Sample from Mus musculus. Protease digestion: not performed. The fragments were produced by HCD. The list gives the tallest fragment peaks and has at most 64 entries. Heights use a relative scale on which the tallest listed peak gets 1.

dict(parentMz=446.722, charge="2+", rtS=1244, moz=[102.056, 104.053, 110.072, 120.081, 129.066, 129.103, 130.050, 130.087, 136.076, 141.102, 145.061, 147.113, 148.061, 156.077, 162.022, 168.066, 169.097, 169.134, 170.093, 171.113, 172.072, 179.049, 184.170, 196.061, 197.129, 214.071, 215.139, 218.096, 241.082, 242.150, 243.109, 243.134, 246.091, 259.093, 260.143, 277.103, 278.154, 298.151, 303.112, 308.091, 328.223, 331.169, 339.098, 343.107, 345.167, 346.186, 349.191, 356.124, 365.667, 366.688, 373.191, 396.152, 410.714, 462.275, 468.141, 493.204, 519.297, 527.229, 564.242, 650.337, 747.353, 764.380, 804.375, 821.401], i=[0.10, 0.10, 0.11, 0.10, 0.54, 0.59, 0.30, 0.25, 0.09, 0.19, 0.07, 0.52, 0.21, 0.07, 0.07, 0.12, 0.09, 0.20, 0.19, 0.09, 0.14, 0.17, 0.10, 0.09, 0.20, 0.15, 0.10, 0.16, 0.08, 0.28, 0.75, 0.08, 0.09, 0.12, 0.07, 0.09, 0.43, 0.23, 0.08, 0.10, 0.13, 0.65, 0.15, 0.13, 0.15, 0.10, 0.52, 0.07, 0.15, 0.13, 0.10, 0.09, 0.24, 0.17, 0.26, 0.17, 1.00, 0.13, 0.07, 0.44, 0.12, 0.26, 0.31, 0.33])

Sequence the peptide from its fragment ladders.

The precursor appears at m/z 446.722 with charge 2+; its neutral mass is 891.429 Da.

y ions, from the C-terminus, starting at water plus a proton (19.018):
y1 147.113: +128.095 = K
y2 278.154: +131.041 = M
y3 349.191: +71.037 = A
y4 462.275: +113.084 = L/I
y5 519.297: +57.022 = G
y6 650.337: +131.040 = M
y7 764.380: +114.043 = N
y8 821.401: +57.021 = G
From the final y ion to the full peptide (MH+): 71.04 = A

Start at 1.007 (a proton) and follow the b series from the N-terminus:
b(n) 129.066: +128.059 = possibly Q, or A + G
b(n) 243.109: +114.043 = N

Matched peptide: AGNMGLAMK. Calculated mass: 891.431 Da. The ladders do not distinguish L from I.

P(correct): 99%
Matched peaks:
mz,ion
147.113,y1
278.154,y2
349.191,y3
462.275,y4
519.297,y5
650.337,y6
764.380,y7
821.401,y8
129.066,b2
243.109,b3
129.103,y1-H2O
130.087,y1-NH3
260.143,y2-H2O
747.353,y7-NH3
804.375,y8-NH3
527.229,b6-NH3
171.113,int. GL
172.072,int. GN
218.096,int. NM-CO
242.150,int. GLA
246.091,int. NM
303.112,int. GNM
373.191,int. MGLA
104.053,imm(M)